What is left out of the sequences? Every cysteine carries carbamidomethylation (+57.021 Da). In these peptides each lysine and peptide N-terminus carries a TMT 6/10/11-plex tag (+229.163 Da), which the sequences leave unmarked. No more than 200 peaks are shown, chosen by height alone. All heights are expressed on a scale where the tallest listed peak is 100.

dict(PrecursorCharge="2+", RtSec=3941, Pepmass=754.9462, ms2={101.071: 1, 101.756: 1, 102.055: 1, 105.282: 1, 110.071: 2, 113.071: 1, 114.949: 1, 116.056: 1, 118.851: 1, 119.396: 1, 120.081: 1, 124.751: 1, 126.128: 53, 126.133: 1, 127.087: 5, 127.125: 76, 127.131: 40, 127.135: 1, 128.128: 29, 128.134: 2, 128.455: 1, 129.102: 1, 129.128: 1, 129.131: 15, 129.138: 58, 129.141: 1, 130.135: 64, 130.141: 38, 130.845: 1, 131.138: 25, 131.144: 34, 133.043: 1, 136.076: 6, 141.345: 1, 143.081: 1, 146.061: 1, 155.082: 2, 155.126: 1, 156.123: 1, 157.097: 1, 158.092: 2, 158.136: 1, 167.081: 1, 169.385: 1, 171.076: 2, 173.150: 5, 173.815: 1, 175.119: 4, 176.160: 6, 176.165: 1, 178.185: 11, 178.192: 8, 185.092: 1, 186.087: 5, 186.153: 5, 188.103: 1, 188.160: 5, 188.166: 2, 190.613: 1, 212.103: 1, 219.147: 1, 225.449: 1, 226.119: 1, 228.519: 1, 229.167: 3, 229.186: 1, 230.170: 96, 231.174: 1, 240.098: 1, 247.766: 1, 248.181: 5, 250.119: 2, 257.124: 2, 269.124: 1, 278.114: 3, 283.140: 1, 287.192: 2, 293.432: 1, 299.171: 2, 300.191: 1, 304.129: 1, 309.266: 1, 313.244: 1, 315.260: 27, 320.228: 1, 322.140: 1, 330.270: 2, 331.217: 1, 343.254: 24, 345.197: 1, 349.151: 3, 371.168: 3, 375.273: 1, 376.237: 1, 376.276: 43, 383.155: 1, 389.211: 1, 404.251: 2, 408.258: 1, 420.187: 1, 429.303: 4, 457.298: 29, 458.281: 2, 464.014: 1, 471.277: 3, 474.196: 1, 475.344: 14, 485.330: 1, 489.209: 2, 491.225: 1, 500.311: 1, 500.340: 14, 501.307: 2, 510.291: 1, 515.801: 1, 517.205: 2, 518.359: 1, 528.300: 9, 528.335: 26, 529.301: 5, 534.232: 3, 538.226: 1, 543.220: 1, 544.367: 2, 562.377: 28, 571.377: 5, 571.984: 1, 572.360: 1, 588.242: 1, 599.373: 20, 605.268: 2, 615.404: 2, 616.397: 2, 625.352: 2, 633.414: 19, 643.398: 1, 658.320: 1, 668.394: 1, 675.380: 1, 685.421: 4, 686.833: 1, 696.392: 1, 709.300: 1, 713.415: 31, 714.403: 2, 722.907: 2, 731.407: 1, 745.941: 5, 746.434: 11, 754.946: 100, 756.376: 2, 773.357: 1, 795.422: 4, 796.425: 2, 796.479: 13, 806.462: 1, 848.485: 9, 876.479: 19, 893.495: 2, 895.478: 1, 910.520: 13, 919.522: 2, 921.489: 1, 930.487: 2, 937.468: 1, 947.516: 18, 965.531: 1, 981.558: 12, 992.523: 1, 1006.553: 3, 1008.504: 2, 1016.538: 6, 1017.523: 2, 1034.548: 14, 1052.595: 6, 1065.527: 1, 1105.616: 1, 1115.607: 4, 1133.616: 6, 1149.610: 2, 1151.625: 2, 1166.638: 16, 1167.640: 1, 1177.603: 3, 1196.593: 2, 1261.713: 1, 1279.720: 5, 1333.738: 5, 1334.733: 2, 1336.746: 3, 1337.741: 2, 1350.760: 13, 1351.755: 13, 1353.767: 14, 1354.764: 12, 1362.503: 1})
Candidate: INAANYASVK
How sure: almost certain
Backbone bonds with an ion: 9 of 9; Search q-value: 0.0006; Residues the ladder does not order: none
Matched peaks: 754.946: parent^2+, 230.170: whole tag, 127.125: reporter ion, 130.135: reporter ion, 129.138: reporter ion, 126.128: reporter ion, 376.276: y1, 127.131: reporter ion, 130.141: reporter ion, 131.144: reporter ion, 713.415: b5, 457.298: b2, 128.128: reporter ion, 562.377: y3, 315.260: a1, 528.335: b3, 131.138: reporter ion, 343.254: b1, 599.373: b4, 633.414: y4, 876.479: b6, 947.516: b7, 1166.638: y9, 129.131: reporter ion, 500.340: a3, 475.344: y2, 1034.548: b8, 910.520: y6, 796.479: y5, 981.558: y7, 746.434: parent-NH3^2+, 848.485: a6, 1052.595: y8, 1016.538: b8-H2O, 136.076: Y immonium, 1133.616: b9, 571.377: a4, 186.087: int(NA), 745.941: parent-H2O^2+, 1115.607: b9-H2O, 685.421: a5, 429.303: a2, 278.114: int(NY), 371.168: int(NAAN), 349.151: int(ANY), 1006.553: a8, 250.119: int(NY-CO), 1149.610: y9-NH3, 930.487: b7-NH3, 257.124: int(NAA), 1017.523: b8-NH3, 158.092: int(NA-CO), 919.522: a7, 128.134: reporter ion, 544.367: y3-H2O, 615.404: y4-H2O, 893.495: y6-NH3, 129.141: reporter ion, 1105.616: a9, 127.135: reporter ion, 231.174: whole tag M+1, 304.129: int(YAS-H2O), 1167.640: y9 M+1, 420.187: int(AANY), 126.133: reporter ion, 696.392: b5-NH3, 322.140: int(YAS), 129.128: reporter ion, 143.081: int(AA)

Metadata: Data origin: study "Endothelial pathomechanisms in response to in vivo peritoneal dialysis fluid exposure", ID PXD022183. Sample species: Homo sapiens. The study examines how exposure to conventional glucose-based peritoneal dialysis fluid changes the proteome of peritoneal vascular endothelium. Omental arterioles were micro-dissected from biopsies of children on peritoneal dialysis and of age-matched controls with normal renal function, then compared by TMT multiplexed proteomics; a parallel in vitro endothelial cell model tested dialysis fluid with and without alanyl-glutamine. Micro-dissected arteriolar rings lysed in urea/thiourea/CHAPS buffer, FASP tryptic digestion, TMT 10-plex labelling, pooled, high-pH reverse-phase offline fractionation, low-pH nano-LC-MS/MS with data-dependent top-15 HCD on Orbitrap. For digestion, trypsin was used. MS instrument: Q Exactive | fragmentation: HCD.